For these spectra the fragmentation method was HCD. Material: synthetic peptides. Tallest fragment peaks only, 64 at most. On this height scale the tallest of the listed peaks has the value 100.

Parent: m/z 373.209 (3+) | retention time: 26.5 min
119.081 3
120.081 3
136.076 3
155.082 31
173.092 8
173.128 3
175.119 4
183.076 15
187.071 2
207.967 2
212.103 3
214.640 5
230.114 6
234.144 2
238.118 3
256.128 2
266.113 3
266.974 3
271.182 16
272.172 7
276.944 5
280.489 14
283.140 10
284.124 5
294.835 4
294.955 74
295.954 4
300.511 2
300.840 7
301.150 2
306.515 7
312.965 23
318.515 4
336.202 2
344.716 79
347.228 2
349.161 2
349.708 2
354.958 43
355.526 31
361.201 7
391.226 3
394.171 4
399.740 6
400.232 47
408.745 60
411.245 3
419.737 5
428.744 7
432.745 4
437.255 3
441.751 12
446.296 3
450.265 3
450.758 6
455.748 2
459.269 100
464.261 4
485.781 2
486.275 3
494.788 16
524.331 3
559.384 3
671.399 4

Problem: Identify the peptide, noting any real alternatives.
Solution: EATQFLRPR
How sure: 0.99
Alternative assignments: none found

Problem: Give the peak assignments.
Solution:
- 175.119: y1
- 272.172: y2
- 214.640: y3^2+
- 271.182: y4^2+
- 344.716: y5^2+
- 408.745: y6^2+
- 459.269: y7^2+
- 306.515: y7^3+
- 494.788: y8^2+
- 411.245: y3-17
- 524.331: y4-17
- 671.399: y5-17
- 336.202: y5-17^2+
- 400.232: y6-17^2+
- 450.265: y7-18^2+
- 450.758: y7-17^2+
- 485.781: y8-18^2+
- 486.275: y8-17^2+
- 183.076: b2-18
- 284.124: b3-18
- 173.092: a2
- 212.103: int. TQ-18
- 230.114: int. TQ
- 283.140: int. ATQ-18
- 301.150: int. ATQ
- 120.081: imm. F